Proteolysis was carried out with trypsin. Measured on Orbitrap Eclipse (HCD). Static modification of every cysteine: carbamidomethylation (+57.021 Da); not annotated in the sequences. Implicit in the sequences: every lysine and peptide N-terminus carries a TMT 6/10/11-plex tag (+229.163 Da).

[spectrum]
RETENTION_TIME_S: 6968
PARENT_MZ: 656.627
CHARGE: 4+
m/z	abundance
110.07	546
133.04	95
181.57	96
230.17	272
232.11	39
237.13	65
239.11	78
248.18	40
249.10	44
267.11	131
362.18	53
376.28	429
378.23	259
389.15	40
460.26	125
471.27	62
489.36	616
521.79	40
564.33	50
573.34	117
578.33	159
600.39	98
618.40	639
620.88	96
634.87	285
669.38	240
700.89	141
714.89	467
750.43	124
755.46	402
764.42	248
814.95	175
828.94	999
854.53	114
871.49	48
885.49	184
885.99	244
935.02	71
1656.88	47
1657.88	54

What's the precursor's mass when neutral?
Evaluating 4 × (m/z − 1.00728) gives 2622.479 Da.

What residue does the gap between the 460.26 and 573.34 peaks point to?
A residue mass of 113.08, that of leucine or isoleucine (L/I), matches the observed gap of 113.08.

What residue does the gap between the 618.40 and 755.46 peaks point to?
Observed difference: 137.06. Matching residue: histidine (H). Residue mass: 137.06.

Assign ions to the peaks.
- 376.28: y1
- 489.36: y2
- 618.40: y3
- 755.46: y4
- 378.23: y4++
- 854.53: y5
- 460.26: b2
- 573.34: b3
- 471.27: b6++
- 521.79: b7++
- 578.33: b8++
- 634.87: b9++
- 714.89: b10++
- 764.42: b11++
- 1656.88: b12
- 828.94: b12++
- 885.49: b13++
- 935.02: b14++
- 600.39: y3-H2O
- 237.13: internal-VH
- 239.11: internal-HE-CO
- 249.10: internal-HE-H2O
- 267.11: internal-HE
- 389.15: internal-CVE
- 110.07: immonium H
- 133.04: immonium C(cam)
- 230.17: tag ion
- 885.99: b13++ 13C
- 1657.88: b12 13C

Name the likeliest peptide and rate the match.
TELPRDTLLCVEIVHELK [99%]